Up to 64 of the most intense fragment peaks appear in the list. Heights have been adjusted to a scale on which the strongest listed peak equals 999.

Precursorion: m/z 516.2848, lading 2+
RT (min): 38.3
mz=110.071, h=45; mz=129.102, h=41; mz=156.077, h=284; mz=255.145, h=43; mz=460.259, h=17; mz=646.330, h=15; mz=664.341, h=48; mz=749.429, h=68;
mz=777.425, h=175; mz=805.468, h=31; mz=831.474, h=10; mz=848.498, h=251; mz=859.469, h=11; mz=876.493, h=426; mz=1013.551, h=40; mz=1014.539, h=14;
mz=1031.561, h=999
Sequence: RLYSGSLVH [probable]
Modified residues: none; Monoisotopic mass: 1030.5560 Da; Share of listed intensity explained: 94%; Bond coverage: 3 of 8; From protein: Single-strand DNA endonuclease ASTE1 (ASTE1, Q2TB18); Protein positions: 570-578; Observed mass: 1030.555 Da; Stretches of unproven order: R1-S6
Peaks accounted for:
mz=110.071, h=45, id=H immonium; mz=129.102, h=41, id=unassigned; mz=156.077, h=284, id=y1; mz=255.145, h=43, id=y2; mz=460.259, h=17, id=unassigned; mz=646.330, h=15, id=b6-H2O; mz=664.341, h=48, id=b6; mz=749.429, h=68, id=a7;
mz=777.425, h=175, id=b7; mz=805.468, h=31, id=unassigned; mz=831.474, h=10, id=unassigned; mz=848.498, h=251, id=a8; mz=859.469, h=11, id=b8-NH3; mz=876.493, h=426, id=b8; mz=1013.551, h=40, id=unassigned; mz=1014.539, h=14, id=unassigned;
mz=1031.561, h=999, id=precursor

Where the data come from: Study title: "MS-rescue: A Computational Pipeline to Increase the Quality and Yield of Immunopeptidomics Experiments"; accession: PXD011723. The sample was prepared from Homo sapiens. Data were acquired on peptides that had not been treated with a protease. The instrument in this experiment was Orbitrap Fusion Lumos.